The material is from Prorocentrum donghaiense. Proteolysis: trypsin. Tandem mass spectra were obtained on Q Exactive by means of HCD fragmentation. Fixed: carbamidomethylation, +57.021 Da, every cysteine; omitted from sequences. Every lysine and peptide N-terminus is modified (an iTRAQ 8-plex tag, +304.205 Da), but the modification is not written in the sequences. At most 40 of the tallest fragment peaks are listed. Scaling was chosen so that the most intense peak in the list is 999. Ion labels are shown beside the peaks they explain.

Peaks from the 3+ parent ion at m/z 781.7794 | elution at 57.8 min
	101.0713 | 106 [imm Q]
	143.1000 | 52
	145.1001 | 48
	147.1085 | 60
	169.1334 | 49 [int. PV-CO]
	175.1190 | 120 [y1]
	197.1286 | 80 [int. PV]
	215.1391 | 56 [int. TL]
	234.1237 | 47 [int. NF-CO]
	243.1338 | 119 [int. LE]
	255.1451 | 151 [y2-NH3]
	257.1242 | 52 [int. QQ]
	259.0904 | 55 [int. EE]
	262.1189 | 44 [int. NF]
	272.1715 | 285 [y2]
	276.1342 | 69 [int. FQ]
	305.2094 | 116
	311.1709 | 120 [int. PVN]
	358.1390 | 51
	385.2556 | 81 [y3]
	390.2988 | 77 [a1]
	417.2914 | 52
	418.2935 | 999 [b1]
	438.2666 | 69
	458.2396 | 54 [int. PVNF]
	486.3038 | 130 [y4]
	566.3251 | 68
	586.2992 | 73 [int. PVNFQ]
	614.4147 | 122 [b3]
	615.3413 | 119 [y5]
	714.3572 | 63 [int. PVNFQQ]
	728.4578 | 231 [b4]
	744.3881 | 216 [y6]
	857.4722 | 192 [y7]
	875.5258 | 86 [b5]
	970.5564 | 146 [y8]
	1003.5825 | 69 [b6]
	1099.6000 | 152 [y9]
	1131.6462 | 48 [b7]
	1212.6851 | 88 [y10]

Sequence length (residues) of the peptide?
The peptide has 17 residues.

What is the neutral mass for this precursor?
2342.316 Da, from (m/z − 1.00728) × 3.

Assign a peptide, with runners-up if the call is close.
LPVNFQQLELIEETLPR (0.99)

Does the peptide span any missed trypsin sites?
The peptide contains none.

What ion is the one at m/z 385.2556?
The peak at m/z 385.2556 is assigned to y3, which represents the last 3 residues (LPR), charge 1+.